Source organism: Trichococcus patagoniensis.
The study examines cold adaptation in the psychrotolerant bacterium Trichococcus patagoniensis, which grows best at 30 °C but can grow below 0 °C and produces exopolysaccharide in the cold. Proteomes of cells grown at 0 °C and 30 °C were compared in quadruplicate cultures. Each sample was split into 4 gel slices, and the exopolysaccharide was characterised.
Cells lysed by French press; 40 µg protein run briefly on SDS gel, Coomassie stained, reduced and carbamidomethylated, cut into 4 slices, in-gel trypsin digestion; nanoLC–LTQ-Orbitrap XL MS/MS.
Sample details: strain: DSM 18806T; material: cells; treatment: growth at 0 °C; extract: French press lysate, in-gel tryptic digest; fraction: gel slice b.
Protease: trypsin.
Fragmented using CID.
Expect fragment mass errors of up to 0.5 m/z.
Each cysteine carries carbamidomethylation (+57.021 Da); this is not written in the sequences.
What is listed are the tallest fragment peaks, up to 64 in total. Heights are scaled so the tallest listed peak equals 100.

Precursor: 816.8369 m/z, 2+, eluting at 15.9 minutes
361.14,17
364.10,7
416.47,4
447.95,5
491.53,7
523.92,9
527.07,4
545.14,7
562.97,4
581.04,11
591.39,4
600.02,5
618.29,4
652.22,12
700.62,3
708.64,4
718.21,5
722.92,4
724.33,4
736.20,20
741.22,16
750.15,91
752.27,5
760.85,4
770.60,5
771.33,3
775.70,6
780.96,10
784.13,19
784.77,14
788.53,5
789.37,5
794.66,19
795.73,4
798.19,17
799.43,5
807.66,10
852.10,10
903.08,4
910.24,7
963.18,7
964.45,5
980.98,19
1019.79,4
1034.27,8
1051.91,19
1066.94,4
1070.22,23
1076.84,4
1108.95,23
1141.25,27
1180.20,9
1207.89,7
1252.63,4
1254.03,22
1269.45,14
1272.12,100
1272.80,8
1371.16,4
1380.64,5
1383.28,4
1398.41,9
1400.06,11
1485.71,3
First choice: M[Oxidation]SEQACEEAGYKVD (very strong)
PTMs: oxidation on M1
Error: +9.1 ppm
Explained intensity: 62%
Bond coverage: 11 of 13
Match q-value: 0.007
From protein: Formate acetyltransferase (C8U37_10827, A0A2T5IKY9)
Observed mass: 1631.659 Da
Residues whose order the peaks leave open: M1-S2, K12-V13
Assigned peaks: 361.14 y3, 523.92 y4, 581.04 y5, 652.22 y6, 780.96 y7, 910.24 y8, 1070.22 y9, 1141.25 y10, 1269.45 y11, 1398.41 y12, 722.92 b6, 852.10 b7, 980.98 b8, 1051.91 b9, 1108.95 b10, 1272.12 b11, 750.15 b13²⁺, 545.14 b5-H2O, 963.18 b8-H2O, 1034.27 b9-H2O, 1254.03 b11-H2O, 1383.28 b12-NH3, 807.66 p-H2O²⁺